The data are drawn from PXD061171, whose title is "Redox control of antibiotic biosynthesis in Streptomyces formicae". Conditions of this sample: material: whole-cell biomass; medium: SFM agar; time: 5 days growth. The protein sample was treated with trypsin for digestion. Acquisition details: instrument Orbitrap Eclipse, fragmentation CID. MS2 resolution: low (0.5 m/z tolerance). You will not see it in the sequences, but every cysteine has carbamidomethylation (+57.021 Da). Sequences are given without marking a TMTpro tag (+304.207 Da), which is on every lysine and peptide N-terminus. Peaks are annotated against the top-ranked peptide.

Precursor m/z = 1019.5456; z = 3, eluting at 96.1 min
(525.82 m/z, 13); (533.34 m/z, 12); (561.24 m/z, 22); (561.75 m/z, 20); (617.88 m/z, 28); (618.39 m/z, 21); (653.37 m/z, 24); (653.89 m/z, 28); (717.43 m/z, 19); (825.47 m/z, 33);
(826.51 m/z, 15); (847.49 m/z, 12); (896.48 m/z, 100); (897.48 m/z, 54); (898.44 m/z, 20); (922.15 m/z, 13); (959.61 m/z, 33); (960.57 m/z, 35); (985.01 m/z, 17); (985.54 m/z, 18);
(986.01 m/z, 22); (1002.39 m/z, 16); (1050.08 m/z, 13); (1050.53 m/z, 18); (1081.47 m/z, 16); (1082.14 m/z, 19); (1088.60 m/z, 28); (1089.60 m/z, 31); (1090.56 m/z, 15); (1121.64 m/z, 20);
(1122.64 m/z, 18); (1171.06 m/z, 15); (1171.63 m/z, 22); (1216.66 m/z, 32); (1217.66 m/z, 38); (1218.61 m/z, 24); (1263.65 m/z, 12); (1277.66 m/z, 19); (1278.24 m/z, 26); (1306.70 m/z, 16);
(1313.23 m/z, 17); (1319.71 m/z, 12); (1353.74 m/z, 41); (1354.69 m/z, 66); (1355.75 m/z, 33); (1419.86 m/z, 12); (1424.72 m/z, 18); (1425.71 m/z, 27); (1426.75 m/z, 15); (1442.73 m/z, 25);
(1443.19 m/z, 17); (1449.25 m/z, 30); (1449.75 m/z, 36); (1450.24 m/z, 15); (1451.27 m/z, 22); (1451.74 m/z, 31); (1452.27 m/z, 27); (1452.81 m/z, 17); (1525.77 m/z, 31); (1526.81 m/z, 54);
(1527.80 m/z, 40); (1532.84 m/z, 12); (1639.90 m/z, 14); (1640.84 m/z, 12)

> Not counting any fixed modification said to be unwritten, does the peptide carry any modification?
Modifications to report: none.

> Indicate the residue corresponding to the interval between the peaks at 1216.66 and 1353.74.
Gap of 137.08 observed, consistent with residue mass 137.06 for histidine (H).

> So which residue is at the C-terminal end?
The residue is arginine (R).

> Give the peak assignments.
b2 (533.34), y6 (717.43), b4 (825.47), b4 iso1 (826.51), b5 (896.48), b5 iso1 (897.48), y8 (959.61), b16 2+ (985.54), b7 (1050.53), y20 2+ (1081.47), y9 (1088.60), b8 (1121.64), y10 (1216.66), b21 2+ or a10 (1277.66), y11 (1353.74), y12 (1424.72), y13 (1525.77)

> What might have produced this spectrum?
EVYEAPGAIALITAHQELENVTVER (99%)

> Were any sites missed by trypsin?
Zero missed sites.

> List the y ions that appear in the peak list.
y6, y8, y9, y10, y11, y12, y13 and y20.

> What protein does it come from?
Argininosuccinate synthase (argG, A0ABY3WN58), residues 269 to 293.